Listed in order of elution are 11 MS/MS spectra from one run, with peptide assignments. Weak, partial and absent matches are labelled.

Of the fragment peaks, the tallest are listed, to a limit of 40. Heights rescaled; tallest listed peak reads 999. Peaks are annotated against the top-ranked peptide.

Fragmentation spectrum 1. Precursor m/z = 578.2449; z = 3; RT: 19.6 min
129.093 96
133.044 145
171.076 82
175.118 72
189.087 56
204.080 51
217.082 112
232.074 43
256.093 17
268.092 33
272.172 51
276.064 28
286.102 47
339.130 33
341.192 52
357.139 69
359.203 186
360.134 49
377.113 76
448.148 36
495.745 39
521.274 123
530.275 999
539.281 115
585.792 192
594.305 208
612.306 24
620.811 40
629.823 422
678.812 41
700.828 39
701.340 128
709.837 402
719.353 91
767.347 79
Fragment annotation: y1 +R (175.118), y3 +PS (359.203), y12^2 (678.812), b2 +TD (217.082), b3 +C[Carbamidomethyl] (377.113), b4 +A (448.148), y3-18 (341.192), y7-98 (719.353), y10-98^2 (530.275), y11-98^2 (594.305), y12-98^2 (629.823), y13-98^2 (709.837), y14-98^2 (767.347), a2 (189.087), C[Carbamidomethyl]A-28 internal (204.080), C[Carbamidomethyl]A internal (232.074), DC[Carbamidomethyl] internal (276.064), C[Carbamidomethyl]AQ internal (360.134), imm. C(cam) (133.044)
Leading candidate: TDC[Carbamidomethyl]AQPSRPHGS[Phospho]PSR, probability 95%
Cleavages seen: 5 of 14 | Protein match: RNA polymerase II elongation factor ELL (ELL, P55199) | Taxon: Homo sapiens | Residues the ladder does not order: T1-D2, Q5-S12, P13-S14

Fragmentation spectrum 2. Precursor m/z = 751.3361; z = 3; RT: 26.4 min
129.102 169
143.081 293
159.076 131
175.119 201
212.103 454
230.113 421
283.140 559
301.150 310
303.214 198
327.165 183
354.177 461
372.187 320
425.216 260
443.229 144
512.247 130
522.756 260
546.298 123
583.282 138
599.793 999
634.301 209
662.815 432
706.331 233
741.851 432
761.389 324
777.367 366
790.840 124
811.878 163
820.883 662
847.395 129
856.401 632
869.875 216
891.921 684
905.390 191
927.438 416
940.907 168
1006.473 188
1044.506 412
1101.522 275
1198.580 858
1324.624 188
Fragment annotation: y1 +R (175.119), y2 +K (303.214), y5 +GGE (546.298), y8 +GSA (761.389), y11 +PGE (1044.506), y11^2 (522.756), y12 +G (1101.522), y13 +P (1198.580), y13^2 (599.793), y17^2 (790.840), y19^2 +SA (869.875), y20^2 +A (905.390), y21^2 +A (940.907), b2 +AA (143.081), b3 +S (230.113), b4 +A (301.150), b5 +A (372.187), b6 +A (443.229), y14-98^2 (634.301), y15-98 (1324.624), y15-98^2 (662.815), y16-98^2 (706.331), y17-98^2 (741.851), y18-98^2 (777.367), y19-98^2 (820.883), y20-98^2 (856.401), y21-98^2 (891.921), y22-98^2 (927.438), y24-98^2 (1006.473), b3-18 (212.103), b4-18 (283.140), b5-18 (354.177), b6-18 (425.216), b8-18 (583.282), AS internal (159.076)
Leading candidate: AASAAAASAASGS[Phospho]PGPGEGSAGGEKR, probability 99%
Cleavages seen: 14 of 25 | Protein match: Transcription intermediary factor 1-beta (TRIM28, Q13263) | Taxon: Homo sapiens | Residues the ladder does not order: S8-A9, A10-S13, P16-E18, G19-A21, G22-E24

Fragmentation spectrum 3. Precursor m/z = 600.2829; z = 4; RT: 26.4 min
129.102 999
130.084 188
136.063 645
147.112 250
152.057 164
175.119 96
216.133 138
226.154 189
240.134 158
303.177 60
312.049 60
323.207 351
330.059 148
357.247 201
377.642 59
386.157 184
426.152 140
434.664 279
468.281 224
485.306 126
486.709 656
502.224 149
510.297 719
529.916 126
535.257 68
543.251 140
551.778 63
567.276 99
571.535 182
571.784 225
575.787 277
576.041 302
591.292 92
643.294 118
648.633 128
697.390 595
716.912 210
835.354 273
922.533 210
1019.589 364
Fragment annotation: y1 +K (147.112), y3 +PL (357.247), y4 +Q (485.306), y6 +PD (697.390), y8 +PK (922.533), y9 +P (1019.589), y9^2 (510.297), y13^2 (716.912), y1-18 (129.102), y1-17 (130.084), y4-17 (468.281), b2-18 (240.134), b7-98^2 (434.664), precursor-98^4 (575.787), SK internal (216.133), KP internal (226.154), KPP internal (323.207), precursor-98^4 iso1 (576.041)
Leading candidate: KEEDC[Carbamidomethyl]HS[Phospho]PTSKPPKPDQPLK, probability 90%
Cleavages seen: 7 of 19 | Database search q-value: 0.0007 | Protein match: Eukaryotic translation initiation factor 4B (EIF4B, P23588) | Taxon: Homo sapiens | Residues the ladder does not order: K1-S7, P8-K11, P13-K14, P15-D16, P18-L19

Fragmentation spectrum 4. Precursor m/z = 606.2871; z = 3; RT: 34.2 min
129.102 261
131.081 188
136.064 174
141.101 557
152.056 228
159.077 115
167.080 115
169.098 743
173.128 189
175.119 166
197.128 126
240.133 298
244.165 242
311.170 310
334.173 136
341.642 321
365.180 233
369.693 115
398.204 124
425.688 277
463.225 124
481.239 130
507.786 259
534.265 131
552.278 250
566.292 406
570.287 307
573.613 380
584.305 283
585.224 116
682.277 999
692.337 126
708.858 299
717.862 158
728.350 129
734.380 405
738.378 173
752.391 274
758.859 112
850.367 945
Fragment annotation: y2 +PK (244.165), y5 +SSS[Phospho] (585.224), y6 +P (682.277), y6^2 (341.642), y8 +PA (850.367), y8^2 (425.688), b2 +SA (159.077), b8 (728.350), y1-18 (129.102), y6-98 (584.305), y8-98 (752.391), a2 (131.081), APA internal (240.133), PVN internal (311.170), PVNS internal (398.204), PVNSTA internal (570.287)
Leading candidate: SAPVNSTAPAAPAPSSS[Phospho]PK, probability 70% / SAPVNSTAPAAPAPSS[Phospho]SPK, probability 10% / SAPVNSTAPAAPAPS[Phospho]SSPK, probability 5%
Protein match: Zinc finger protein 592 (ZNF592, Q92610) | Taxon: Homo sapiens

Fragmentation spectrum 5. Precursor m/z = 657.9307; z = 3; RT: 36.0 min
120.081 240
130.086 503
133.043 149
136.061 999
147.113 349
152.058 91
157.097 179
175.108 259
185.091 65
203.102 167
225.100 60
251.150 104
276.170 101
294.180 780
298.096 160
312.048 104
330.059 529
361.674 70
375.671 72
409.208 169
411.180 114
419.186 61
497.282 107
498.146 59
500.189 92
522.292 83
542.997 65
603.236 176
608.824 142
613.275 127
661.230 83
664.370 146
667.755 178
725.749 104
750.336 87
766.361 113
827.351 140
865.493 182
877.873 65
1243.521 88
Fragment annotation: y1 +K (147.113), y2 +F (294.180), y3 +D (409.208), y4 +I (522.292), y6 +DE (766.361), b2 +TT (203.102), b4 +C[Carbamidomethyl]H (500.189), b5 +I (613.275), b6 +H (750.336), b6^2 (375.671), b7^2 +S (419.186), b11^2 (661.230), b12^2 +E (725.749), y1-17 (130.086), y2-18 (276.170), b2-18 (185.091), a2 (175.108), HS internal (225.100), HI internal (251.150), C[Carbamidomethyl]H internal (298.096), C[Carbamidomethyl]HI internal (411.180), imm. F (120.081), imm. C(cam) (133.043)
Leading candidate: TTC[Carbamidomethyl]HIHSS[Phospho]SDDEIDFK, probability 45% / TTC[Carbamidomethyl]HIHSSS[Phospho]DDEIDFK, probability 45% / TTC[Carbamidomethyl]HIHS[Phospho]SSDDEIDFK, probability 10%
Protein match: Serine/threonine-protein phosphatase 6 regulatory subunit 3 (PPP6R3, Q5H9R7) | Taxon: Homo sapiens

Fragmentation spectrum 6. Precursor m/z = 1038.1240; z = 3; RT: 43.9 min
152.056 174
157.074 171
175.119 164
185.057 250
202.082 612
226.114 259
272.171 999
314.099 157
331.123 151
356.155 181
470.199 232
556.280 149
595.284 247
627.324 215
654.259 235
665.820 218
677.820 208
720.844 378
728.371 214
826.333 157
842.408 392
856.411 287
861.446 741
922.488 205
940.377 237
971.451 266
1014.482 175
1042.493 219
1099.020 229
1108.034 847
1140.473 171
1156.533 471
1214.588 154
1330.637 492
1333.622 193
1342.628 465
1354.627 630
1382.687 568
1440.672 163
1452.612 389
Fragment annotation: y1 +R (175.119), y2 +P (272.171), y5 +SQS[Phospho] (654.259), y7 +TA (826.333), y8 +N (940.377), y10 +AE (1140.473), y13 +PTN (1452.612), b2 +SN (202.082), b3 +E (331.123), y5-98 (556.280), y6-98 (627.324), y7-98 (728.371), y8-98 (842.408), y9-98 (971.451), y10-98 (1042.493), y11-98 (1156.533), y13-98 (1354.627), y13-98^2 (677.820), y21-98^2 (1108.034), y26-98^2 (1342.628), b2-17 (185.057), b3-17 (314.099), PSGN internal (356.155), PSGNN internal (470.199)
Leading candidate: SNEPSGNNPPTHLSLDPTNAENTASQS[Phospho]PR, probability 75% / SNEPSGNNPPTHLSLDPTNAENTAS[Phospho]QSPR, probability 10%
Protein match: Death domain-associated protein 6 (DAXX, Q9UER7) | Taxon: Homo sapiens

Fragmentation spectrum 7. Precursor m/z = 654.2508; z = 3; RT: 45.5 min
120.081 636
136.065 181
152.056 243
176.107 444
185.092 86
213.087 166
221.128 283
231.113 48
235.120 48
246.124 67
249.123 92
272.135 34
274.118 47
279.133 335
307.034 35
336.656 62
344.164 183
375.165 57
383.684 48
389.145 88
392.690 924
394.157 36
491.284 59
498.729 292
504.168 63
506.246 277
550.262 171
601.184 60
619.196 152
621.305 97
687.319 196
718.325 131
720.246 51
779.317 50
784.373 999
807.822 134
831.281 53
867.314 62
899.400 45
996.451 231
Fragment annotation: y2 +PY (279.133), y3 +D (394.157), y4 +R (550.262), y5 +H (687.319), y5^2 (344.164), y6 +P (784.373), y6^2 (392.690), y7 +D (899.400), y8 +P (996.451), y8^2 (498.729), b2 +FT (249.123), y6-18^2 (383.684), y13-98^2 (779.317), y14-98^2 (807.822), b2-18 (231.113), b4-98 (375.165), b8-98 (867.314), a2 (221.128), DP-28 internal (185.092), DP internal (213.087), PH internal (235.120), RD internal (272.135), DPHR internal (506.246), PDPHRD internal (718.325), imm. F (120.081)
Leading candidate: FTGS[Phospho]FDDDPDPHRDPY, probability 99%
Cleavages seen: 8 of 15 | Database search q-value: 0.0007 | Protein match: Protein transport protein Sec16A (SEC16A, O15027) | Taxon: Homo sapiens | Residues the ladder does not order: F1-T2, G3-D8, P15-Y16

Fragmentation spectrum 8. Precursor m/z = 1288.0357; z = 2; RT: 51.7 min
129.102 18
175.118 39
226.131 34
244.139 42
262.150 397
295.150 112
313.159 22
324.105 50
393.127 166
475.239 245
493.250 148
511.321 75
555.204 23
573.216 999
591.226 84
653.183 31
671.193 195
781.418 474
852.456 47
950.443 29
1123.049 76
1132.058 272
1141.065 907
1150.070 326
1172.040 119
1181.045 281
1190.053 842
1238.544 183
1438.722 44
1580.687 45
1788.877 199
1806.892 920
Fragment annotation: y1 +R (175.118), y2 +S (262.150), y7 (781.418), y8 +A (852.456), y15 (1438.722), y19 (1806.892), b2 +S[Phospho]R (324.105), y2-18 (244.139), y19-18 (1788.877), b2-98 (226.131), b3-98 (393.127), b5-98 (671.193)
Leading candidate: S[Phospho]RS[Phospho]PT[Phospho]PPSSAGLGSNSAPPIPDSR, probability 65% / S[Phospho]RS[Phospho]PTPPSS[Phospho]AGLGSNSAPPIPDSR, probability 10% / S[Phospho]RS[Phospho]PTPPS[Phospho]SAGLGSNSAPPIPDSR, probability 5%

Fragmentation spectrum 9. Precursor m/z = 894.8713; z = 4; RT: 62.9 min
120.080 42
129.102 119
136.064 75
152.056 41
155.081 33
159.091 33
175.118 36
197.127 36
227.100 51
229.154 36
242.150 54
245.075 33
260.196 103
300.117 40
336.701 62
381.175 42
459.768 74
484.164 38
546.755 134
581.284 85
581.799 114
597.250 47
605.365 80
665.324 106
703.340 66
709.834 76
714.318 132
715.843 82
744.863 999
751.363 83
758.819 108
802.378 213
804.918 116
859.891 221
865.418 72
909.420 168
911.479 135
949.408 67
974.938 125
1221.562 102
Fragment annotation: y1 +R (175.118), y5^2 (336.701), y7^2 +FV (459.768), y9^2 +ED (581.799), y12^2 +PND (744.863), y13^2 +D (802.378), y14^2 +D (859.891), y15^2 +V (909.420), y16^2 +M (974.938), PV internal (197.127), DE internal (245.075), imm. F (120.080)
Leading candidate: DSTES[Phospho]IPVSDEDSDAMVDDPNDEDFVPFRPR, probability 35% / DS[Phospho]TESIPVSDEDSDAMVDDPNDEDFVPFRPR, probability 20% / DSTESIPVSDEDS[Phospho]DAMVDDPNDEDFVPFRPR, probability 10% / DSTESIPVS[Phospho]DEDSDAMVDDPNDEDFVPFRPR, probability 10%

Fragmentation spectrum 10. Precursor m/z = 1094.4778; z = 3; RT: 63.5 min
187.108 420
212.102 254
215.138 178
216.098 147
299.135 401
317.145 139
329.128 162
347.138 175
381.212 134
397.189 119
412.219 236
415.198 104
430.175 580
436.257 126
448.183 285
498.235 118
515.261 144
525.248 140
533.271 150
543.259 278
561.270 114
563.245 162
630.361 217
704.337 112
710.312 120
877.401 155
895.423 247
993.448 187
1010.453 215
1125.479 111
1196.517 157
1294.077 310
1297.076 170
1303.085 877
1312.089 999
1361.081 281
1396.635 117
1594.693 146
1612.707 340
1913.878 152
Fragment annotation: y3 +SFK (381.212), y24^2 (1361.081), b3 +MSQ (347.138), b4 +T (448.183), b5 +L (561.270), y8-98 (895.423), y9-98 (1010.453), y10-98 (1125.479), y10-98^2 (563.245), y11-98 (1196.517), y13-98 (1396.635), y15-98 (1612.707), y18-98 (1913.878), y24-98^2 (1312.089), b3-18 (329.128), b4-18 (430.175), b5-18 (543.259), a5 (533.271), VS internal (187.108), TL internal (215.138), SQ internal (216.098), SQT-18 internal (299.135), SQT internal (317.145), PTSNYF internal (710.312)
Leading candidate: MSQTLPTSNYFTTVSESLADDSSS[Phospho]RDSFK, probability 30% / MSQTLPTSNYFTTVSESLADDSS[Phospho]SRDSFK, probability 30% / MSQTLPTSNYFTTVSESLADDS[Phospho]SSRDSFK, probability 25%
Protein match: Lysine-specific demethylase 3B (KDM3B, Q7LBC6) | Taxon: Homo sapiens

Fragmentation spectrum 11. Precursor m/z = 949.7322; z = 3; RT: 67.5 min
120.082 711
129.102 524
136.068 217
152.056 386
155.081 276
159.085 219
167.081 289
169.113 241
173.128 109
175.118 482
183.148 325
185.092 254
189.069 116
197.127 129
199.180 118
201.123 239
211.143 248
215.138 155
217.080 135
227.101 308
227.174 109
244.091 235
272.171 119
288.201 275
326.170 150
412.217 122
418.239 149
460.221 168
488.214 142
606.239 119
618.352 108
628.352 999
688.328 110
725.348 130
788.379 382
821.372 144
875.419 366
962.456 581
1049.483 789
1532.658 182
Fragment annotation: y1 +R (175.118), y2 +L (288.201), y5 +PGW (628.352), y6 +C[Carbamidomethyl] (788.379), y7 +S (875.419), y8 +S (962.456), y9 +S (1049.483), b2 +GM (189.069), b5 +EGL (488.214), b7 +IS (688.328), y15-18 (1532.658), a5 (460.221), PG internal (155.081), SP-18 internal (167.081), IS-28 internal (173.128), SP internal (185.092), LI-28 internal (199.180), IS internal (201.123), LI internal (227.174), N[Deamidated]GA internal (244.091)
Leading candidate: GMEGLISPT[Phospho]EAMGNSN[Deamidated]GASSSC[Carbamidomethyl]PGWLR, probability 60% / GMEGLISPT[Phospho]EAMGN[Deamidated]SNGASSSC[Carbamidomethyl]PGWLR, probability 10% / GMEGLISPTEAMGNS[Phospho]NGASSSC[Carbamidomethyl]PGWLR isolated at M+1, probability 10%

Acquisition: The biological material was derived from Homo sapiens. Conditions of this sample: material: cancer cell line. Cleaved with trypsin. Spectra from Q Exactive Plus.